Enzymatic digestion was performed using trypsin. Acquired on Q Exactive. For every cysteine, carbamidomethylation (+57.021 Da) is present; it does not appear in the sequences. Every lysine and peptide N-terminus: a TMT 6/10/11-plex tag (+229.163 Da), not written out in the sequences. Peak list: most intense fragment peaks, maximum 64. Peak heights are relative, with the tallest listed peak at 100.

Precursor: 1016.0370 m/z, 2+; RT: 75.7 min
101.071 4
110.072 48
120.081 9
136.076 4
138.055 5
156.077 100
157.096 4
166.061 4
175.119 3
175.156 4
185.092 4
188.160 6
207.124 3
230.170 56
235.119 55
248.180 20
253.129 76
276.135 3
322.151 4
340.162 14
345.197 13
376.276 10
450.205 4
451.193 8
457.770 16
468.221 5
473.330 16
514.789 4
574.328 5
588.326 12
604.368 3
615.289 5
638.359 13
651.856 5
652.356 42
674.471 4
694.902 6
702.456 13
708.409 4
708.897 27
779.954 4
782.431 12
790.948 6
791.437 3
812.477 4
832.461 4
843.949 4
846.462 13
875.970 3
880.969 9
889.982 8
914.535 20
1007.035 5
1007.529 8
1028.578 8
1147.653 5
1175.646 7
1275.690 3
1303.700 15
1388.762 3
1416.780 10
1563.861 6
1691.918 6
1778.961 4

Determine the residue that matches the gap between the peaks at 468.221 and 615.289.
It works out to 147.068, which fits phenylalanine (F) (residue mass 147.068).

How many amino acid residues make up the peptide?
It has 13 residues.

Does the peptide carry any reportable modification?
No, none.

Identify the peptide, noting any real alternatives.
DKPDNFQLFQSPH
ID confidence: 99%

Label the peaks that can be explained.
101.071 (Imm-Q), 110.072 (Imm-H), 120.081 (Imm-F), 156.077 (y1), 157.096 (internal-SP-CO), 185.092 (internal-SP), 230.170 (tag ion), 235.119 (y2-H2O), 253.129 (y2), 276.135 (internal-FQ), 322.151 (y3-H2O), 340.162 (y3), 345.197 (b1), 450.205 (y4-H2O), 451.193 (y4-NH3), 468.221 (y4), 588.326 (b6++), 615.289 (y5), 652.356 (b7++), 702.456 (b2), 708.897 (b8++), 782.431 (b9++), 843.949 (y12++), 846.462 (b10++), 880.969 (b11-H2O++), 889.982 (b11++), 914.535 (b4), 1007.035 (p-H2O++), 1007.529 (p-NH3++), 1028.578 (b5), 1147.653 (a6), 1175.646 (b6), 1303.700 (b7), 1416.780 (b8), 1563.861 (b9), 1691.918 (b10), 1778.961 (b11)

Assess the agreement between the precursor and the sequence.
Compared with the calculated m/z (1016.0386), the error amounts to -1.6 ppm.